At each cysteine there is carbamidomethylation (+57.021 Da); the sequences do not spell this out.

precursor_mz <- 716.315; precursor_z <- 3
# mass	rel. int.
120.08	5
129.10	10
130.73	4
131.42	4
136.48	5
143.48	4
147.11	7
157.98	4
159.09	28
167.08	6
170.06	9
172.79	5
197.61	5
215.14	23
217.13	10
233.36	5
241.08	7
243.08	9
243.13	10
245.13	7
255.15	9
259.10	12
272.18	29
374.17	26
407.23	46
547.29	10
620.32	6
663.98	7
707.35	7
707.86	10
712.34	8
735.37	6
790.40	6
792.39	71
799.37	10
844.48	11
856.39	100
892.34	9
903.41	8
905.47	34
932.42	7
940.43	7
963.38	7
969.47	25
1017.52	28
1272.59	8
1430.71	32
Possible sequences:
  EMEEPFEASQIGSSAM(+15.99)PYK | 0.90
Modifications: oxidation on M16
Chemical formula: C92H139N21O34S2
Theoretical neutral mass: 2145.9235 Da
Intensity explained: 38%
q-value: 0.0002
Observed mass: 2145.923 Da
Labelled peaks:
m/z 856.39: y8
m/z 407.23: y3
m/z 374.17: int(EPF)
m/z 969.47: y9
m/z 799.37: y7
m/z 129.10: y1-H2O
m/z 892.34: b7
m/z 243.08: b2-H2O
m/z 712.34: y6
m/z 963.38: b8
m/z 147.11: y1
m/z 735.37: y7-CH4SO
m/z 120.08: Imm-F

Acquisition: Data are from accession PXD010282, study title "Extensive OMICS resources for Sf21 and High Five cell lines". Species listed for the study: Spodoptera frugiperda and Trichoplusia ni. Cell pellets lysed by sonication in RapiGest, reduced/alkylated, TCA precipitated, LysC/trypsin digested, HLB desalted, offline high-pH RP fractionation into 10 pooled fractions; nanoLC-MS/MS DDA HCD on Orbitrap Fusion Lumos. The sample: strain: High Five; material: cells; extract: tryptic peptides, high pH reversed-phase prefractionated; method: MaxQuant Andromeda peak list, HCD FTMS. Digestion of the proteins employed trypsin. The peak lists were processed by MaxQuant, which moves fragments of known charge to their 1+ m/z.